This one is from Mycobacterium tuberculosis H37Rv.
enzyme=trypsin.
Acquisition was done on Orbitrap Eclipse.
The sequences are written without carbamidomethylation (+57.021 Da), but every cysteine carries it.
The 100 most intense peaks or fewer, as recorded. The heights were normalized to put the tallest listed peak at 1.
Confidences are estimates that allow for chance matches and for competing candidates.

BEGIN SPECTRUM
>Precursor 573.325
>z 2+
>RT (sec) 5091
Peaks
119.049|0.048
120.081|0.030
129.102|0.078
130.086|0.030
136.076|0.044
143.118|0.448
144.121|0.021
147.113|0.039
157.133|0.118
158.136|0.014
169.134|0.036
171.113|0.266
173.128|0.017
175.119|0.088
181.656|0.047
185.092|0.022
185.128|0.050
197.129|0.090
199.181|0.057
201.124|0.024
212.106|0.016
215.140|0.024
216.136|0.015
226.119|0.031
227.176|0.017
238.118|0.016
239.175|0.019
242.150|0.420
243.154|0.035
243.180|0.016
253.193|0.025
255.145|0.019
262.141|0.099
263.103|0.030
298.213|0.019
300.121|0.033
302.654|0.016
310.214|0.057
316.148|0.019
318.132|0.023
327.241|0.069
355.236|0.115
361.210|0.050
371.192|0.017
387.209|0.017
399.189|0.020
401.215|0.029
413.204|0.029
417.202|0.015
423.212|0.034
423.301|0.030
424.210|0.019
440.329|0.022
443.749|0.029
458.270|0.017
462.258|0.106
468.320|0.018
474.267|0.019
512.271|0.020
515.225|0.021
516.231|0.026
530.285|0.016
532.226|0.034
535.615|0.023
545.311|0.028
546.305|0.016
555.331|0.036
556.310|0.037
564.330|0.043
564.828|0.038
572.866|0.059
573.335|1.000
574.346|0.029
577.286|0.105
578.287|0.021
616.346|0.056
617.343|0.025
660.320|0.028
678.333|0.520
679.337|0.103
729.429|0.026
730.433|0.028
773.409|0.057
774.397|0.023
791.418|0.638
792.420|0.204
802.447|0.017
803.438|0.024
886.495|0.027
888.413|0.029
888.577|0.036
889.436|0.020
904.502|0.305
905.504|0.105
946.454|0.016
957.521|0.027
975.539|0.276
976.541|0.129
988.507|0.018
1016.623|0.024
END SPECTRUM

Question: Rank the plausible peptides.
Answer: GLALLTDTVDK (confidence 0.99)

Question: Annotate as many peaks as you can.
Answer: y1-H2O at 129.102, y1-NH3 at 130.086, a2 at 143.118, a2 13C at 144.121, y1 at 147.113, LA-CO internal at 157.133, LA-CO internal 13C at 158.136, b2 at 171.113, TV-CO internal at 173.128, LA internal at 185.128, LT-H2O internal at 197.129, LL-CO internal at 199.181, TV internal at 201.124, LT internal at 215.140, LL internal at 227.176, b3 at 242.150, b3 13C at 243.154, y2 at 262.141, LAL internal at 298.213, TDT-H2O internal at 300.121, TDT internal at 318.132, a4 at 327.241, b4 at 355.236, y3 at 361.210, y7-H2O^2 at 387.209, TDTV internal at 417.202, y8-H2O^2 at 443.749, y4 at 462.258, b5 at 468.320, y5 at 577.286, y5 13C at 578.287, y6-H2O at 660.320, y6 at 678.333, y6 13C at 679.337, y7-H2O at 773.409, y7-NH3 at 774.397, y7 at 791.418, y7 13C at 792.420, y8-H2O at 886.495, y8 at 904.502, y8 13C at 905.504, y9-H2O at 957.521, y9 at 975.539, y9 13C at 976.541

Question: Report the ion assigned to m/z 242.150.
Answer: The signal at m/z 242.150 corresponds to b3, namely the first 3 residues (GLA), charge 1+.

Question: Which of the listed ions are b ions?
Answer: b2, b3, b4 and b5.

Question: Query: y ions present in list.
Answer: y1, y2, y3, y4, y5, y6, y7, y8 and y9.